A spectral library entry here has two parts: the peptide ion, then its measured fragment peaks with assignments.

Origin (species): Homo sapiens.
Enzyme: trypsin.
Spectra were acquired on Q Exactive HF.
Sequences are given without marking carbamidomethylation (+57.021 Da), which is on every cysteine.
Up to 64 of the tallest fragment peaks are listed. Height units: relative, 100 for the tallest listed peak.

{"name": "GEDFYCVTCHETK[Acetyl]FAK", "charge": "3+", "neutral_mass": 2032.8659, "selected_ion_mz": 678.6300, "x": [1163.542,902.456,867.411,793.368,765.417,711.821,670.550,631.818,499.296,422.222,365.219,324.104,304.095,302.098,262.267,235.108,218.151,212.350,201.124,189.125,187.072,169.086,159.113,159.076,147.112,141.066], "ab": [26,18,19,23,20,21,18,25,22,17,20,17,28,41,15,51,20,100,18,18,42,24,25,54,22,43], "annotation": ["y9","y7","","y12++","y6","y11++","","y10++","","","y3","int. YC","","b3","","","y2","","y2-NH3","","b2","","","a2","y1",""]}
Estimated confidence: secure